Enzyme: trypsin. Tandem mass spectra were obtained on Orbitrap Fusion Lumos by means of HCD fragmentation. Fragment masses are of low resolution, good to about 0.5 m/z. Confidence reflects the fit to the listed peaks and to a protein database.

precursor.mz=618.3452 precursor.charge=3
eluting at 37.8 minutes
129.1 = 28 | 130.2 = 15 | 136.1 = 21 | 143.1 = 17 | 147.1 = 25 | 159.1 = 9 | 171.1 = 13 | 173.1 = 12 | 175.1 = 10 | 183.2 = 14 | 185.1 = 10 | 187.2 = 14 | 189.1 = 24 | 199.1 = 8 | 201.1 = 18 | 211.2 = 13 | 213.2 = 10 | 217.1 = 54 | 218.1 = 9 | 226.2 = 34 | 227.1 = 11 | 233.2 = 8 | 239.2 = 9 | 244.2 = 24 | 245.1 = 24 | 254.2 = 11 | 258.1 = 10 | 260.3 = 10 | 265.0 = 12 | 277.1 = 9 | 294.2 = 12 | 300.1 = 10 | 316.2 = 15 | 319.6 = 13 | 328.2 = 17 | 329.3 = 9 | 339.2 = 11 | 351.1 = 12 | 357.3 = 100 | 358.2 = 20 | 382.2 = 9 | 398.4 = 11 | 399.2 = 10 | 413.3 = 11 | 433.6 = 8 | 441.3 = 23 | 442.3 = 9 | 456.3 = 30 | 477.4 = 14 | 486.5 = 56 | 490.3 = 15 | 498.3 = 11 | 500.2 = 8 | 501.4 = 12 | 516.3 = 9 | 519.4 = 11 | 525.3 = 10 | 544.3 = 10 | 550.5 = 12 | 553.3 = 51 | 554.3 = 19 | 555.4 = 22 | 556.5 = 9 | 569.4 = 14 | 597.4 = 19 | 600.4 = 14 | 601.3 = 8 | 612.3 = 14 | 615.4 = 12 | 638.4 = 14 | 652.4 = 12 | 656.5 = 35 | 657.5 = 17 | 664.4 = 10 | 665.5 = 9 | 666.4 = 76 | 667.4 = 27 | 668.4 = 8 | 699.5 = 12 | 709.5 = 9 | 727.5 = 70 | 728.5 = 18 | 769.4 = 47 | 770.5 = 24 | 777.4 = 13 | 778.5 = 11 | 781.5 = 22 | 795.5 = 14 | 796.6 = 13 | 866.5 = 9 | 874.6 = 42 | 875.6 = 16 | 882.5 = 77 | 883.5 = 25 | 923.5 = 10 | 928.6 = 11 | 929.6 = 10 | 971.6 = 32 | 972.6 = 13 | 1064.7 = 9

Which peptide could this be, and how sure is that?
ICPKPDDLPFATVVPLK
Match confidence: 0.99

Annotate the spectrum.
357.3: y3, 882.5: b8, 727.5: y7, 486.5: y9²⁺, 217.1: b2, 769.4: b7, 874.6: y8, 656.5: y6, 971.6: y9, 456.3: y4, 883.5: b8 isotope, 147.1: y1, 555.4: y5, 358.2: y3 isotope, 728.5: y7 isotope, 657.5: y6 isotope, 875.6: y8 isotope, 490.3: b9²⁺, 600.4: y11²⁺, 972.6: y9 isotope, 699.5: b13²⁺, 260.3: y2, 709.5: y7-H2O, 556.5: y5 isotope, 199.1: b2-H2O

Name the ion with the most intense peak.
m/z 357.3 corresponds to y3, i.e. the last 3 residues (PLK), charge 1+.

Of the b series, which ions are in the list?
b2, b7, b8, b9 and b13.

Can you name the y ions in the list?
y1, y2, y3, y4, y5, y6, y7, y8, y9 and y11.